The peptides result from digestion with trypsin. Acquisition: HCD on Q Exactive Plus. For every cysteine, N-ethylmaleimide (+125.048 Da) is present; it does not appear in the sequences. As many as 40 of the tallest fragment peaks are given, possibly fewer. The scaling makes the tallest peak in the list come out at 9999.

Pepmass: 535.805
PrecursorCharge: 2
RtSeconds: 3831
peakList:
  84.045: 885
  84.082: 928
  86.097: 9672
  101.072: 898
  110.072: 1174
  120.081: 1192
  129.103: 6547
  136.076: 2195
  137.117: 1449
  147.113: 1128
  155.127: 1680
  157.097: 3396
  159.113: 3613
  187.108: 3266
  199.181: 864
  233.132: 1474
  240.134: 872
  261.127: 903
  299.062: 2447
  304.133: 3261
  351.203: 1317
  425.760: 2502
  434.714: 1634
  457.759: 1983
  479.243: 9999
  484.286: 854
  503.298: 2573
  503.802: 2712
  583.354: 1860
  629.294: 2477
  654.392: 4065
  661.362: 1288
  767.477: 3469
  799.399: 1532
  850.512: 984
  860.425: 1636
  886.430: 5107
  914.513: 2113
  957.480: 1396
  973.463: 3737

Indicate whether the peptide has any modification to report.
Yes, as follows: oxidation on M3 and a heavy SILAC label on K10.

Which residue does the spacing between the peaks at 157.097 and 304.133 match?
The gap is 147.036, which matches methionine (M) with oxidation, residue mass 147.035.

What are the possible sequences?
{"GVM[+15.9949]LAVETVK[+8.0142]": "99%"}

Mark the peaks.
155.127 y1, 484.286 y4, 583.354 y5, 654.392 y6, 767.477 y7, 914.513 y8, 457.759 y8++, 157.097 b2, 304.133 b3, 137.117 y1-H2O, 850.512 y8-CH4SO, 425.760 y8-CH4SO++, 240.134 b3-CH4SO, 799.399 b8-H2O, 129.103 a2, 503.802 p-CH4SO++, 84.045 imm(E-H2O), 86.097 imm(L/I)

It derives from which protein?
Heat shock protein 60A (Hsp60A, O02649), residues 139 to 148.

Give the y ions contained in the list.
y1, y4, y5, y6, y7 and y8.

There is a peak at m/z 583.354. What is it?
Ion y5 is the peak at m/z 583.354: the last 5 residues (VETVK), charge 1+.